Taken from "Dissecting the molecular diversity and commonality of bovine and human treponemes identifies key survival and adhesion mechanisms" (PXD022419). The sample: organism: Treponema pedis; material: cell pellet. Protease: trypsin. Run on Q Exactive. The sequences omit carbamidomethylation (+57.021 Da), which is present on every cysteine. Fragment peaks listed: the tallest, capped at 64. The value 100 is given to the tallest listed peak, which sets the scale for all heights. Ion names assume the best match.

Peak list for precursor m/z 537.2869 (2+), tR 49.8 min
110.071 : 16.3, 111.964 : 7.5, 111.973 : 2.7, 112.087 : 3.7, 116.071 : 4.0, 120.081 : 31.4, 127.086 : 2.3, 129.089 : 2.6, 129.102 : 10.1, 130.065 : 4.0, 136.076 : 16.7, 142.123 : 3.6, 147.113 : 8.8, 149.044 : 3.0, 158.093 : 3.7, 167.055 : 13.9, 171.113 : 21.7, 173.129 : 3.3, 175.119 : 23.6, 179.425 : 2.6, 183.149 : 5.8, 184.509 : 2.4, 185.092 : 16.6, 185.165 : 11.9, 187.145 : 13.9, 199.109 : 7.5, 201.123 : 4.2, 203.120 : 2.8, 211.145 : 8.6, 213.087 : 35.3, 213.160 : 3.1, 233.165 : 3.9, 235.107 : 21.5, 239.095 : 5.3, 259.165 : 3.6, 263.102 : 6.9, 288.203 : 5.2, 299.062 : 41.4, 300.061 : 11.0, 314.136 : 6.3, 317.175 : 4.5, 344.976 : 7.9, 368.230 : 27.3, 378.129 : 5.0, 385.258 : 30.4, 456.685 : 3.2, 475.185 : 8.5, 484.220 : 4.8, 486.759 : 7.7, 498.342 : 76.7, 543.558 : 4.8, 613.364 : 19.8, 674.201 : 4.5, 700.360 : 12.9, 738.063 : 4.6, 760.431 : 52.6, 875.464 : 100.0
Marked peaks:
| m/z | ion |
|---|---|
| 112.087 | Imm-R-NH3 |
| 120.081 | Imm-F |
| 158.093 | y1-NH3 |
| 171.113 | a2 |
| 175.119 | y1 |
| 183.149 | IP-CO internal |
| 185.092 | PD-CO internal |
| 199.109 | b2 |
| 211.145 | IP internal |
| 213.087 | PD internal |
| 235.107 | DF-CO internal |
| 263.102 | DF internal |
| 288.203 | y2 |
| 314.136 | b3 |
| 368.230 | y3-NH3 |
| 378.129 | DFD internal |
| 385.258 | y3 |
| 475.185 | PDFD internal |
| 486.759 | y8²⁺ |
| 498.342 | y4 |
| 613.364 | y5 |
| 760.431 | y6 |
| 875.464 | y7 |
Top candidate: TPDFDIPLR
Estimated probability: 0.99
Modified residues: none; Calculated mass: 1072.5553 Da; Bonds covered: 8 of 8; Protein match: Ferrous iron transport protein B (feoB, S5ZS37); Position in protein: 198-206